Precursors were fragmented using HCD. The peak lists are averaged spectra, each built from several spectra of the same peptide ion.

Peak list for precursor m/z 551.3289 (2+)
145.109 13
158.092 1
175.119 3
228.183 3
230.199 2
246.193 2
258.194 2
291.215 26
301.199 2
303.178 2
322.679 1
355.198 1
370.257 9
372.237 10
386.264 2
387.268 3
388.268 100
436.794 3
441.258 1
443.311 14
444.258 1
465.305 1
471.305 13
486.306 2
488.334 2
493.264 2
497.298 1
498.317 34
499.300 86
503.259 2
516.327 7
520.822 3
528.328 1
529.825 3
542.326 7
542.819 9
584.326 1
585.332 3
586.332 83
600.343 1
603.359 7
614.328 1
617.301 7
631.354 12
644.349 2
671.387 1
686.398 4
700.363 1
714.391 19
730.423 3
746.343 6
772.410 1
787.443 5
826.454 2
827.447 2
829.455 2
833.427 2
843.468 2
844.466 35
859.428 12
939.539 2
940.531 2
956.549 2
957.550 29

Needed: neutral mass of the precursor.
The calculation (m/z − 1.00728) × 2 returns 1100.643 Da.

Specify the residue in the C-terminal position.
It is lysine (K).

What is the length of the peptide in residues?
8 residues.

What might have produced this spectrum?
(itraq4)-IGGVDQPK(itraq4), probability 0.99

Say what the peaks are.
* 388.268 = y_2
* 499.300 = y_3-NH3
* 586.332 = b_5
* 844.466 = y_7
* 498.317 = y_3-H2O
* 291.215 = y_1
* 714.391 = b_6
* 443.311 = a_4
* 471.305 = b_4
* 145.109 = cleaved tag
* 631.354 = y_4
* 372.237 = b_3
* 542.819 = p-NH3 2+
* 370.257 = y_2-H2O
* 542.326 = p-H2O 2+
* 516.327 = y_3
* 787.443 = y_6
* 686.398 = a_6
* 730.423 = y_5
* 826.454 = y_7-H2O
* 258.194 = b_1
* 827.447 = y_7-H2O isotope
* 230.199 = a_1
* 614.328 = y_4-NH3

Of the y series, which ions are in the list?
y1, y2, y3, y4, y5, y6 and y7.